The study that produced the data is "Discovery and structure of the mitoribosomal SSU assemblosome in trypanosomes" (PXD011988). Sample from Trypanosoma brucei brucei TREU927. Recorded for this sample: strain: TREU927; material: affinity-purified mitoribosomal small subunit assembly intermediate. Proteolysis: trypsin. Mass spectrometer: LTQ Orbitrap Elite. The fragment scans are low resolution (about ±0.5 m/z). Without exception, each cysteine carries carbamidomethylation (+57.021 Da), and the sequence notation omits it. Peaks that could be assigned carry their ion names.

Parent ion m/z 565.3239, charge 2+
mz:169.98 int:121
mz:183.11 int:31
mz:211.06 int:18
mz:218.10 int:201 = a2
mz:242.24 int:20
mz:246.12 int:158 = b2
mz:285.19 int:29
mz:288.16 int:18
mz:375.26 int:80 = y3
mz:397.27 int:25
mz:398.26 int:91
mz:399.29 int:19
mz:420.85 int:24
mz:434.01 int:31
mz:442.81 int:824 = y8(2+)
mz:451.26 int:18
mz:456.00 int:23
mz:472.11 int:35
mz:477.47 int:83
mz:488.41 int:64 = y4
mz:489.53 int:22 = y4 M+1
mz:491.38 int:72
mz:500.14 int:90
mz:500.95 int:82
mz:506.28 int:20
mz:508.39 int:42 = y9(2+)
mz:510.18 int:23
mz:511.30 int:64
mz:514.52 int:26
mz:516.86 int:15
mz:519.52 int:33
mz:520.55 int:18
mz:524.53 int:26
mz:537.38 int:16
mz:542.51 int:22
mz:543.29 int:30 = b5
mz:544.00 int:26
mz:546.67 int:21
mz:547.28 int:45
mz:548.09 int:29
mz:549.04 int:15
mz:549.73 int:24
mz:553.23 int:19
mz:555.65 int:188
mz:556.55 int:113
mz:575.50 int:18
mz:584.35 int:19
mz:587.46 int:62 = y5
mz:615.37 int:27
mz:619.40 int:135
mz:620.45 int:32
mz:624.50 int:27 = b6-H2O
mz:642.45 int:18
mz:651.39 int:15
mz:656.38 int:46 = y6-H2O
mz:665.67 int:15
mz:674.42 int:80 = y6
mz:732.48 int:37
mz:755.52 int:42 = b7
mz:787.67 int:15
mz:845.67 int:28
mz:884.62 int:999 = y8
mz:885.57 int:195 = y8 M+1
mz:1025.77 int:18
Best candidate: NMPISVLSLR, probability 0.99
Modified residues: none | Formula: C49H88N14O14S | Theoretical neutral mass: 1128.6325 Da | Precursor mass error: +0.6 ppm | Share of listed intensity explained: 60% | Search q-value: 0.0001 | Source protein: Uncharacterized protein (Tb05.3C6.60, Q582F0) | Position in protein: 408-417 | Taxon: Trypanosoma brucei | Precursor neutral mass: 1128.633 Da